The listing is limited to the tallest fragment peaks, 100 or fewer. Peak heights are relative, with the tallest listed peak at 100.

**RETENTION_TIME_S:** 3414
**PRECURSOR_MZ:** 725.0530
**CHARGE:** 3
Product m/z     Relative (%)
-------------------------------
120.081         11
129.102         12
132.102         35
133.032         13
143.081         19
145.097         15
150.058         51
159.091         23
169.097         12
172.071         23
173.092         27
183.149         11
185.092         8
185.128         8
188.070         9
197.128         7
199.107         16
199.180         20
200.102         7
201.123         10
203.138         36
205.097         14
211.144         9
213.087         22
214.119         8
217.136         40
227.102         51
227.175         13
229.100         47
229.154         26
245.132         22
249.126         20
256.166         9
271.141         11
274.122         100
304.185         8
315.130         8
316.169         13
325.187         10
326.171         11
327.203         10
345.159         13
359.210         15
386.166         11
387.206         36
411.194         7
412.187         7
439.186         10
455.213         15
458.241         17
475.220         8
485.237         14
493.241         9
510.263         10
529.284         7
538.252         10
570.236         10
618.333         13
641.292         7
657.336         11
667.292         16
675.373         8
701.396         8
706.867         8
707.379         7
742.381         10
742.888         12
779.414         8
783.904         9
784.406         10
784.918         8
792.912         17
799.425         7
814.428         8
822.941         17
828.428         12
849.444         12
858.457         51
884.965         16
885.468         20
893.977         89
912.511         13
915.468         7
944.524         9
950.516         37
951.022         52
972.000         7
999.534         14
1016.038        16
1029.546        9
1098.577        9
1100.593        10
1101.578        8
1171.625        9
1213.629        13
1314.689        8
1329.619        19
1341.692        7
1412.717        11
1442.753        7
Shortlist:
* AAMLAAQDVAQRCKELGITAL [99%]
Cleavages seen: 10 of 20 | From protein: Small ribosomal subunit protein uS11 (RPS14, P62263) | Order not shown by the fragments: V9-I18
Identified fragments: 132.102 y1, 143.081 b2, 185.128 y2-H2O, 203.138 y2, 256.166 int(LAA), 271.141 int(AAQ), 274.122 b3, 304.185 y3, 315.130 int(AQD), 316.169 int(AML), 359.210 a4, 386.166 int(AAQD), 387.206 b4, 458.241 b5, 529.284 b6, 657.336 b7, 701.396 y13++, 814.428 y15-NH3++, 822.941 y15++, 849.444 y16-H2O++, 858.457 y16++, 884.965 y17-H2O++, 885.468 y17-NH3++, 893.977 y17++, 950.516 y18++, 951.022 y18++ isotope, 1016.038 y19++

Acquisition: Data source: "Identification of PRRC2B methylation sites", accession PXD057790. In terms of species, the sample is from Homo sapiens. The peptides result from digestion with chymotrypsin. Acquired on Q Exactive with HCD.